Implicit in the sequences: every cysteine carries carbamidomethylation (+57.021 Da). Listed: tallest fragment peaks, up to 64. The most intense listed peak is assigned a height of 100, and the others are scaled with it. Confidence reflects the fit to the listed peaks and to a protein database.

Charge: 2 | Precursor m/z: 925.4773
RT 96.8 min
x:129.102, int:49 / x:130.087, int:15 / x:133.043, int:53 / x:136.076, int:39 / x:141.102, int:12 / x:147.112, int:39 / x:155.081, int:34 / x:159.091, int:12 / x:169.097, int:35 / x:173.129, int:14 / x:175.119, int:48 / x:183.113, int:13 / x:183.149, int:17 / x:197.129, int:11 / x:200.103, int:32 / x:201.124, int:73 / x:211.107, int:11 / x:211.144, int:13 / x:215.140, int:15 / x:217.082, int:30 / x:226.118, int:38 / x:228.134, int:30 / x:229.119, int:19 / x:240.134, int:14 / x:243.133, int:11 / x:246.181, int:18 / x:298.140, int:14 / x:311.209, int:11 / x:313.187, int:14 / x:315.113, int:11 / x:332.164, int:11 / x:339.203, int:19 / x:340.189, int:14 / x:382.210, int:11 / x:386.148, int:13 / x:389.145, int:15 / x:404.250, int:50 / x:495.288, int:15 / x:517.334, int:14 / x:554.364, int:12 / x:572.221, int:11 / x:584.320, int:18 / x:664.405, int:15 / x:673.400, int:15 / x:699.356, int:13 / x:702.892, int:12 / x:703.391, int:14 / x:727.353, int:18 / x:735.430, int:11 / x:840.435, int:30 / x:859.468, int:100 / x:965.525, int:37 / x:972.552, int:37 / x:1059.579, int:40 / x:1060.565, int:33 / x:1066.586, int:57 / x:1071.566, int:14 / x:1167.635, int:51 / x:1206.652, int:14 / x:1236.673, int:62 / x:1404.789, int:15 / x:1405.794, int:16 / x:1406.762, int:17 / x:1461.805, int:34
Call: DLCGPAGLTTEAFISAVK [0.99]
PTMs: only the fixed ones
Chemical formula: C81H132N20O27S
Matched intensity: 44%
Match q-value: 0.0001
Protein's organism: Phaeocystis antarctica
Precursor neutral mass: 1848.940 Da
Peak labels:
x:129.102, int:49, label:y1-H2O / x:130.087, int:15, label:y1-NH3 / x:133.043, int:53, label:Imm-C(cam) / x:136.076, int:39, label:? / x:141.102, int:12, label:? / x:147.112, int:39, label:y1 / x:155.081, int:34, label:? / x:159.091, int:12, label:? / x:169.097, int:35, label:? / x:173.129, int:14, label:? / x:175.119, int:48, label:? / x:183.113, int:13, label:? / x:183.149, int:17, label:? / x:197.129, int:11, label:? / x:200.103, int:32, label:? / x:201.124, int:73, label:a2 / x:211.107, int:11, label:b2-H2O / x:211.144, int:13, label:? / x:215.140, int:15, label:? / x:217.082, int:30, label:? / x:226.118, int:38, label:internal GPA / x:228.134, int:30, label:? / x:229.119, int:19, label:b2 / x:240.134, int:14, label:? / x:243.133, int:11, label:? / x:246.181, int:18, label:y2 / x:298.140, int:14, label:? / x:311.209, int:11, label:? / x:313.187, int:14, label:? / x:315.113, int:11, label:internal CGP / x:332.164, int:11, label:? / x:339.203, int:19, label:internal PAGL / x:340.189, int:14, label:? / x:382.210, int:11, label:? / x:386.148, int:13, label:internal CGPA / x:389.145, int:15, label:b3 / x:404.250, int:50, label:y4 / x:495.288, int:15, label:? / x:517.334, int:14, label:y5 / x:554.364, int:12, label:? / x:572.221, int:11, label:? / x:584.320, int:18, label:? / x:664.405, int:15, label:y6 / x:673.400, int:15, label:? / x:699.356, int:13, label:? / x:702.892, int:12, label:y14(2+) / x:703.391, int:14, label:y14(2+) iso1 / x:727.353, int:18, label:? / x:735.430, int:11, label:y7 / x:840.435, int:30, label:? / x:859.468, int:100, label:? / x:965.525, int:37, label:y9 / x:972.552, int:37, label:? / x:1059.579, int:40, label:? / x:1060.565, int:33, label:? / x:1066.586, int:57, label:y10 / x:1071.566, int:14, label:? / x:1167.635, int:51, label:? / x:1206.652, int:14, label:? / x:1236.673, int:62, label:y12 / x:1404.789, int:15, label:y14 / x:1405.794, int:16, label:y14 iso1 / x:1406.762, int:17, label:? / x:1461.805, int:34, label:y15

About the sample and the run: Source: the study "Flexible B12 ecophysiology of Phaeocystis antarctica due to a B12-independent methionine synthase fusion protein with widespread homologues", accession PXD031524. The sample derives from Phaeocystis antarctica. The digest was prepared with trypsin. The spectra were recorded on Q Exactive.